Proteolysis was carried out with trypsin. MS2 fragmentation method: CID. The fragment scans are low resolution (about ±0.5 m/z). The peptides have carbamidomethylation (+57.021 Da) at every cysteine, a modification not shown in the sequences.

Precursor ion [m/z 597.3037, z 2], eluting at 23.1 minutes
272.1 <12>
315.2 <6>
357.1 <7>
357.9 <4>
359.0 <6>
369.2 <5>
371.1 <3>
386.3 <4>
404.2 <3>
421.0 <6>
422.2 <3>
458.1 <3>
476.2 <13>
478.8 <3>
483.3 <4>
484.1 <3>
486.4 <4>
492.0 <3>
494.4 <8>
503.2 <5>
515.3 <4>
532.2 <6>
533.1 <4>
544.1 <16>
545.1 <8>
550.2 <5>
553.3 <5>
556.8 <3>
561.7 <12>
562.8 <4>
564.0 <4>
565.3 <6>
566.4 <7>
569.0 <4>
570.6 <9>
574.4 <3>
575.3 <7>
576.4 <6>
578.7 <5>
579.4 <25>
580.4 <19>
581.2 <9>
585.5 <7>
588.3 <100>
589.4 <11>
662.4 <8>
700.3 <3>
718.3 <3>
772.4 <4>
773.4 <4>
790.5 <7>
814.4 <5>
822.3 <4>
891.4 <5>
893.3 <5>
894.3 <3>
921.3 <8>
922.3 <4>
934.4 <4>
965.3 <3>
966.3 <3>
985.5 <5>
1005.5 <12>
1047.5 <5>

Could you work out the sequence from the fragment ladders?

The precursor at m/z 597.3037 with charge 2+ has a neutral mass of 1192.593 Da.

y ladder (C-terminus first), start = water + proton (19.018):
y 476.2: +457.2 = residues not identified by this step
y 575.3: +99.1 = V
y 662.4: +87.1 = S
y 790.5: +128.1 = K/Q
y 891.4: +100.9 = T
y 1005.5: +114.1 = N
Intact peptide (MH+) less the final y ion: 188.1 = perhaps G + M, or S + T (order unknown)

b ladder, read from the N-terminal end, beginning with a proton (1.007):
b 404.2: +403.2 = residues not identified by this step
b 532.2: +128.0 = K/Q
b 718.3: +186.1 = perhaps W, or A + D, or E + G, or S + V (order unknown)
b 934.4: +216.1 = perhaps D + T, or E + S (order unknown)
b 1047.5: +113.1 = L/I
Final b -> MH+ less water: 128.1 = K/Q

Result: [188.1]NT(K/Q)SV[216.1]L(K/Q), incomplete where a mass is shown. L is written for L/I.

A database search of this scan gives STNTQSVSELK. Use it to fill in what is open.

188.1 = ST (calculated 188.080)
216.1 = SE (calculated 216.075)
Whole peptide: calculated 1192.594 Da, measured 1192.593.

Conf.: 99%
Labelled peaks:
404.2,b4
476.2,y4
532.2,b5
575.3,y5
588.3,precursor-H2O²⁺
662.4,y6
700.3,b7-H2O
718.3,b7
772.4,y7-H2O
790.5,y7
891.4,y8
934.4,b9
1005.5,y9
1047.5,b10